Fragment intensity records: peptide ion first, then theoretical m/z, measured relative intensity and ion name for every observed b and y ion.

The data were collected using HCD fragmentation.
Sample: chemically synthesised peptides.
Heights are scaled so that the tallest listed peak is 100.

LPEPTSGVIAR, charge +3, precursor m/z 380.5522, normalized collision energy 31
175.119 (34%) y1
180.124 (11%) y3^2
211.144 (6%) b2
229.658 (2%) y4^2
246.156 (58%) y2
340.187 (7%) b3
359.240 (100%) y3
400.735 (2%) y8^2
458.309 (11%) y4
515.330 (5%) y5
602.362 (8%) y6
682.341 (4%) b7
703.410 (6%) y7
781.409 (2%) b8
800.462 (13%) y8
929.505 (1%) y9

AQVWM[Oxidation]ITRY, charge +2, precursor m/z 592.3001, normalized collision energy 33
182.081 (6%) y1
200.103 (100%) b2
299.171 (16%) b3
338.182 (6%) y2
439.230 (14%) y3
443.218 (7%) y6^2
485.251 (3%) b4
492.752 (1%) y7^2
552.314 (20%) y4
699.349 (21%) y5
885.429 (63%) y6
984.497 (49%) y7

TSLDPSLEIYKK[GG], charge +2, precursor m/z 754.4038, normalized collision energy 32
189.087 (51%) b2
261.156 (22%) y1
389.251 (42%) y2
417.198 (23%) b4
546.308 (29%) y8^2
552.314 (71%) y3
603.822 (6%) y9^2
665.398 (20%) y4
794.441 (35%) y5
907.525 (18%) y6
994.557 (24%) y7
1091.609 (100%) y8
1206.636 (18%) y9

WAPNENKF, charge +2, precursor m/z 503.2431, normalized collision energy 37
166.086 (100%) y1
258.124 (43%) b2
294.181 (38%) y2
374.685 (56%) y6^2
408.224 (36%) y3
537.267 (18%) y4
651.310 (51%) y5
748.362 (91%) y6
819.400 (24%) y7

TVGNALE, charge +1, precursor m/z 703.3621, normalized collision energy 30
201.123 (21%) b2
261.145 (23%) y2
332.182 (11%) y3
372.188 (37%) b4
443.225 (100%) b5
446.225 (7%) y4
503.246 (40%) y5
556.309 (64%) b6
602.314 (4%) y6

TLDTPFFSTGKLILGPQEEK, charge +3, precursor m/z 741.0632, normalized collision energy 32
147.113 (8%) y1
215.139 (70%) b2
276.155 (10%) y2
330.166 (38%) b3
405.198 (8%) y3
431.214 (18%) b4
533.257 (2%) y4
606.353 (1%) y11^2
630.309 (26%) y5
654.845 (1%) b12^2
656.877 (1%) y12^2
687.331 (73%) y6
700.393 (10%) y13^2
773.927 (20%) y14^2
800.415 (55%) y7
847.462 (12%) y15^2
895.988 (100%) y16^2
913.499 (22%) y8
946.512 (25%) y17^2
1004.025 (63%) y18^2
1026.583 (18%) y9
1060.567 (3%) y19^2
1154.678 (6%) y10
1211.699 (12%) y11
1308.683 (1%) b12
1312.747 (9%) y12
1399.779 (13%) y13
1546.848 (4%) y14

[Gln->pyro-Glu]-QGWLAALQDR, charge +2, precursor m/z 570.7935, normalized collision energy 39
169.061 (2%) b2
175.119 (38%) y1
290.146 (10%) y2
355.140 (46%) b3
418.204 (23%) y3
468.224 (26%) b4
531.289 (40%) y4
539.261 (9%) b5
602.326 (93%) y5
673.363 (100%) y6
786.447 (15%) y7

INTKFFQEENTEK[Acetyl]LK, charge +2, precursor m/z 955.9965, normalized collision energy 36
147.113 (25%) y1
228.134 (100%) b2
260.197 (26%) y2
329.182 (51%) b3
430.302 (83%) y3
559.345 (19%) y4
604.345 (50%) b5
660.393 (21%) y5
774.436 (16%) y6
1032.521 (48%) y8
1160.579 (45%) y9
1307.648 (72%) y10
1454.716 (75%) y11